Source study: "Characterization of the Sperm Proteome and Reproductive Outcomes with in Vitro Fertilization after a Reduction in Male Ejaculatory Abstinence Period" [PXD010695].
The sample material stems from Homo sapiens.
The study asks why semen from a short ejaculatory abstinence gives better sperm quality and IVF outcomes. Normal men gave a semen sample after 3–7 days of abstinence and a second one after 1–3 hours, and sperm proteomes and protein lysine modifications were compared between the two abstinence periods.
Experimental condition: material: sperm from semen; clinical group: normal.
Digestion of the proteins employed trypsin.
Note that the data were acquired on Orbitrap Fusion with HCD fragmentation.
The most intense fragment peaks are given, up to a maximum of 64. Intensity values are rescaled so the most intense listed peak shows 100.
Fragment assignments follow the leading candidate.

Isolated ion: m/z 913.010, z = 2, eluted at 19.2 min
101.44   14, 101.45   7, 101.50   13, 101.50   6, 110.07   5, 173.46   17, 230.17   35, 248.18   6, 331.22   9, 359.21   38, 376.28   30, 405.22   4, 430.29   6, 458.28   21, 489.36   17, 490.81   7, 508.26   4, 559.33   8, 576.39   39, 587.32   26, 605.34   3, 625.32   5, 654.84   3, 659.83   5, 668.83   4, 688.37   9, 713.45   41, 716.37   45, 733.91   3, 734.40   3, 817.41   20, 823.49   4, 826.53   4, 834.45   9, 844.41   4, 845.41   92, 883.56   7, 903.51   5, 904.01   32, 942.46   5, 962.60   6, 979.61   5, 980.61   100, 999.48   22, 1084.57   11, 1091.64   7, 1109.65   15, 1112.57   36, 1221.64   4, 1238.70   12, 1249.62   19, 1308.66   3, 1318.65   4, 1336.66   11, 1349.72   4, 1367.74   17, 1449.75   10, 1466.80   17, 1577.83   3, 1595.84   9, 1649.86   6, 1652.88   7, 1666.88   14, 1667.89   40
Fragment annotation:
376.28 → y1
489.36 → y2
576.39 → y3
713.45 → y4
826.53 → y5
883.56 → y6
980.61 → y7
490.81 → y7²⁺
1109.65 → y8
1238.70 → y9
1367.74 → y10
1466.80 → y11
733.91 → y11²⁺
359.21 → b1
458.28 → b2
587.32 → b3
716.37 → b4
845.41 → b5
942.46 → b6
999.48 → b7
1112.57 → b8
1249.62 → b9
625.32 → b9²⁺
1336.66 → b10
668.83 → b10²⁺
1449.75 → b11
962.60 → y7-H2O
1091.64 → y8-H2O
1349.72 → y10-H2O
1318.65 → b10-H2O
659.83 → b10-H2O²⁺
331.22 → a1
430.29 → a2
559.33 → a3
688.37 → a4
817.41 → a5
1084.57 → a8
1308.66 → a10
904.01 → prec-H2O²⁺
405.22 → int PGIH
605.34 → int PGIHSL
110.07 → imm H
230.17 → cleaved tag
Sequence: (+229.16)-EVEEEPGIHSLK(+229.16), 99%
Theoretical neutral mass: 1824.0035 Da | Bonds covered: 11 of 11 | Protein match: Hypoxia up-regulated protein 1 (HYOU1, Q9Y4L1) | Residues: 452-463 | Order not shown by the fragments: none